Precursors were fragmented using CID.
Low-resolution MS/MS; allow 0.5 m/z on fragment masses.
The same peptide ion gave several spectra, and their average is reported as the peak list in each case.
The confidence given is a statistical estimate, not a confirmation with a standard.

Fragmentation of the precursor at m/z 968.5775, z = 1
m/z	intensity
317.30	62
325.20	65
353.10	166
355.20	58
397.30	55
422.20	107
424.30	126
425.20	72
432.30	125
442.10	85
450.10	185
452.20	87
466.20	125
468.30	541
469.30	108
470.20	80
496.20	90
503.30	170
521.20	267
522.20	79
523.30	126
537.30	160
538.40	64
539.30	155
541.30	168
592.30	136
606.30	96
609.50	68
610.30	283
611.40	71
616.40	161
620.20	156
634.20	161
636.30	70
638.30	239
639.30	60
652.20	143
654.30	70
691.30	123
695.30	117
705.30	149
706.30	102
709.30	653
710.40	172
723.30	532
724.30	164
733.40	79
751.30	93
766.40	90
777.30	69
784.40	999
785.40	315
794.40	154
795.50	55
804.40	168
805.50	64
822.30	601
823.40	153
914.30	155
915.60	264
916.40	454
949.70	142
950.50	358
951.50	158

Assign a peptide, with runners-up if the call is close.
ALPAIADAVK (confidence 99%)

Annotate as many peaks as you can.
y4 (432.30), y5 (503.30), y6 (616.40), y8 (784.40), b4 (353.10), b5 (466.20), b6 (537.30), b7 (652.20), b8 (723.30), b9 (822.30), y8-H2O (766.40), b7-H2O (634.20), b8-H2O (705.30), b9-H2O (804.40), a8 (695.30), a9 (794.40), parent-H2O (950.50), b6 13C (538.40), b8 13C (724.30), y8 13C (785.40), b9-H2O 13C (805.50), b9 13C (823.40)

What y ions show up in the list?
y4, y5, y6 and y8.